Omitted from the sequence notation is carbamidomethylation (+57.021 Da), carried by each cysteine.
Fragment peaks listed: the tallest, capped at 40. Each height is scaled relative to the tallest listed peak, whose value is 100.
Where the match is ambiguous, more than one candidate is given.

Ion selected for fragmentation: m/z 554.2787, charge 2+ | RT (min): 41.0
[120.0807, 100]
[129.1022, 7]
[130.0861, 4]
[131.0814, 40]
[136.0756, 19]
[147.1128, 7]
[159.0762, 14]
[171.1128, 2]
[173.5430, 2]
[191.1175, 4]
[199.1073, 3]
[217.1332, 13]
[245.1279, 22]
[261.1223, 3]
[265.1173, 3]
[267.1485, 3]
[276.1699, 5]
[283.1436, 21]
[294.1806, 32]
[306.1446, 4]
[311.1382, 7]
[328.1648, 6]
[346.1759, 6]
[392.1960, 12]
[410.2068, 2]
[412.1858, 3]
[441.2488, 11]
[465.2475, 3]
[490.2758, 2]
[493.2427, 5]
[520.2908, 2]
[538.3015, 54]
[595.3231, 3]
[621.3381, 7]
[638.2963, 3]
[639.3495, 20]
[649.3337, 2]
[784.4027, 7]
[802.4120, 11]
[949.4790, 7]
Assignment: SAFYTPFFK (confidence 99%)
Mods: none; Theoretical neutral mass: 1106.5437 Da; Mass error: -0.8 ppm; Bond coverage: 7 of 8; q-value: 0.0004; Measured neutral mass: 1106.543 Da
Peak labels:
147.11 y1
294.18 y2
441.25 y3
538.30 y4
639.35 y5
802.41 y6
949.48 y7
159.08 b2
306.14 b3
129.10 y1-H2O
130.09 y1-NH3
276.17 y2-H2O
520.29 y4-H2O
621.34 y5-H2O
784.40 y6-H2O
131.08 a2
171.11 internal TP-CO
199.11 internal TP
217.13 internal PF-CO
245.13 internal PF
265.12 internal YT
283.14 internal FY-CO
311.14 internal FY
328.16 internal TPF-H2O
346.18 internal TPF
392.20 internal PFF
412.19 internal FYT
493.24 internal TPFF
120.08 imm. F
136.08 imm. Y

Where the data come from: Digestion protease: trypsin. The experiment used Orbitrap Fusion as its mass spectrometer.